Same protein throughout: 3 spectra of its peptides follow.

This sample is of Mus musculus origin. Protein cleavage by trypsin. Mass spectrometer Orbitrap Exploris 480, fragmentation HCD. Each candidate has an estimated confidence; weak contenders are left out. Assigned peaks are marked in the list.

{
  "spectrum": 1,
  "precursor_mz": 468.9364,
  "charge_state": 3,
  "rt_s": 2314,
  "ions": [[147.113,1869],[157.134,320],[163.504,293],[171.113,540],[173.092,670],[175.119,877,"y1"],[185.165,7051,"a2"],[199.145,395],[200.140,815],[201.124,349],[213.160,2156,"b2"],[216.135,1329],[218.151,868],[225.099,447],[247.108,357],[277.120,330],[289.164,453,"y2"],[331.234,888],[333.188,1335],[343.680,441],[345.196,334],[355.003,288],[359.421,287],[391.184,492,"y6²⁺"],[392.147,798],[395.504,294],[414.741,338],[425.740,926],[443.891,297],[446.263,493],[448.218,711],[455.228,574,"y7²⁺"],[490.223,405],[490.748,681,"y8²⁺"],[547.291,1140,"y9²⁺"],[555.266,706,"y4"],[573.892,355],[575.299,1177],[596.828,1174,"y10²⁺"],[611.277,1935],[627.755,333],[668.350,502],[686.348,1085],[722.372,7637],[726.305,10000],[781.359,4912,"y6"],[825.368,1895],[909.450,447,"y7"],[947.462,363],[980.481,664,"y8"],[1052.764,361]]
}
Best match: IVVLAKPEHENR
Match probability: 99%

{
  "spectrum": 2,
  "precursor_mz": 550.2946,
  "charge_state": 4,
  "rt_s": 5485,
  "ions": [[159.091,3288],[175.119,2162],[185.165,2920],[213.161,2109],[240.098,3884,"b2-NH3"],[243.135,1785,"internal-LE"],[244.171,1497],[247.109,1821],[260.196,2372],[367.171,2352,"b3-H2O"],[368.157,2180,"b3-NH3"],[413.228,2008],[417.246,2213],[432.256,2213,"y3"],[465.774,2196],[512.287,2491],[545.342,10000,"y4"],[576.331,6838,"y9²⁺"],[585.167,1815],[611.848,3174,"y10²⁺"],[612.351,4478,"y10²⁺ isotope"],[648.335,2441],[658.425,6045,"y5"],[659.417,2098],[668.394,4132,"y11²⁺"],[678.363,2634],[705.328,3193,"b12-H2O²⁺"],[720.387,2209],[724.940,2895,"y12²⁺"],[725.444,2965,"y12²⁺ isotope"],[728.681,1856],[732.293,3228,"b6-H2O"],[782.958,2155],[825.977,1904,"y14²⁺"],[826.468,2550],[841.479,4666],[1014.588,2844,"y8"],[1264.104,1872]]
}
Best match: QQQYSDLLAHDQLLLERK
Match probability: 99%

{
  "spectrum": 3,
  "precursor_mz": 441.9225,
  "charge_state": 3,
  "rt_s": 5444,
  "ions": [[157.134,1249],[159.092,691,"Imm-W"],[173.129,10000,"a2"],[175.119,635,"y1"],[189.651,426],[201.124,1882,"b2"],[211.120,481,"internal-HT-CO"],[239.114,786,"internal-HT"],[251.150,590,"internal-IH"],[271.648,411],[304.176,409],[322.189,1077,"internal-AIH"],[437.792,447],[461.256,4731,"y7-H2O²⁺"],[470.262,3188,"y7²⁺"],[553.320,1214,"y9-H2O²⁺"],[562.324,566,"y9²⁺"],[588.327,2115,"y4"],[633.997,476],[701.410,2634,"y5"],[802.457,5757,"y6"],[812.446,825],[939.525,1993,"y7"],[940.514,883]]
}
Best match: TVAIHTLWNIR
Match probability: 99%

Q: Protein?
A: Phosphatidylinositol 3,4,5-trisphosphate 5-phosphatase 1 (Inpp5d, Q9ES52).

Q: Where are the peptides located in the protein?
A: TVAIHTLWNIR (482-492), IVVLAKPEHENR (493-504), QQQYSDLLAHDQLLLERK (611-628).

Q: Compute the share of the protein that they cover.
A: Covered residues: 41/1191 (3%).